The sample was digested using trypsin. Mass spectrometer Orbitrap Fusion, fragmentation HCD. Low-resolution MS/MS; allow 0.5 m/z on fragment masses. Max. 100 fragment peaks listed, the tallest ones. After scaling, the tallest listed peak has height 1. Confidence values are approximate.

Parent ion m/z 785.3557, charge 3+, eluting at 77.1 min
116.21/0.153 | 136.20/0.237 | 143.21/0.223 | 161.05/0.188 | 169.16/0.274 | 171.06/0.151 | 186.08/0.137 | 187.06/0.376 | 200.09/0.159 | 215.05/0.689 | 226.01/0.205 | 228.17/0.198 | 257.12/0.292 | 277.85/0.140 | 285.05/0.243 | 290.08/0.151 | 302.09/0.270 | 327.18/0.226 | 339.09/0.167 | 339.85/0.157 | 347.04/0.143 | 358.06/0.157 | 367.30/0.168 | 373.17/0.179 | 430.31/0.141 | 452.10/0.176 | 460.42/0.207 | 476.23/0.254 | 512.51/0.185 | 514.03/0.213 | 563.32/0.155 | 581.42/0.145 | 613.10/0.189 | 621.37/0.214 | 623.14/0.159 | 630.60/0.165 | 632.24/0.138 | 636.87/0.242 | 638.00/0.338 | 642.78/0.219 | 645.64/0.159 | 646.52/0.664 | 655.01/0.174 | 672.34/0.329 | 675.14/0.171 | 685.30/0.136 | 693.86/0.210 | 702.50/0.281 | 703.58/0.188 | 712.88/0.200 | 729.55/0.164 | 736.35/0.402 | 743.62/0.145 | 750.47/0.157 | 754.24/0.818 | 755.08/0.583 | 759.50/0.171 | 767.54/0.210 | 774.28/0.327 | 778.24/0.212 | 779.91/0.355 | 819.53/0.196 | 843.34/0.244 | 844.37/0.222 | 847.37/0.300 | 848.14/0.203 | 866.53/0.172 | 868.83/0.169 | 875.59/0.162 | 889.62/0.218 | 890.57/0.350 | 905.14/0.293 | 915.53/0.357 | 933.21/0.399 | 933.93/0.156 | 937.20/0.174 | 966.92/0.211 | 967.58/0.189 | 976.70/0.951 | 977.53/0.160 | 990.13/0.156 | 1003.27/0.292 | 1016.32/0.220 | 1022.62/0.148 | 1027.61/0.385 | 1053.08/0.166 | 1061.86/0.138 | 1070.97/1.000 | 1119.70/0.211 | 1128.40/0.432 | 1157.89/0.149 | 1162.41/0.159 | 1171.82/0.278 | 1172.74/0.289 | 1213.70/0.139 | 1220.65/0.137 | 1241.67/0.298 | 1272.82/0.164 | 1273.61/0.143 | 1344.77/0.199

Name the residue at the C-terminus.
R = arginine.

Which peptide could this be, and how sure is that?
VDSTSGDWYATSGHMLWIGDR
Probability: 0.99

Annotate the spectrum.
Y immonium	136.20
a2	187.06
b2	215.05
y2	290.08
b3	302.09
y4	460.42
y11++	636.87
y5	646.52
y12++	672.34
y13++	754.24
y6	759.50
y14++	847.37
y7	890.57
y16++	933.21
y17++	976.70
y8	1027.61
y19++	1070.97
y20++	1128.40
y10	1171.82
y11	1272.82

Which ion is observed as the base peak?
Ion y19++ is the peak at m/z 1070.97: the last 19 residues (STSGDWYATSGHMLWIGDR), charge 2+.

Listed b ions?
b2 and b3.

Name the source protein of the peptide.
Phospho-2-dehydro-3-deoxyheptonate aldolase (KEC54_11455, A0AAX3WPV1), residues 249 to 269; the same sequence is also encoded elsewhere (other genes: 2).

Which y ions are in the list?
y2, y4, y5, y6, y7, y8, y10, y11, y12, y13, y14, y16, y17, y19 and y20.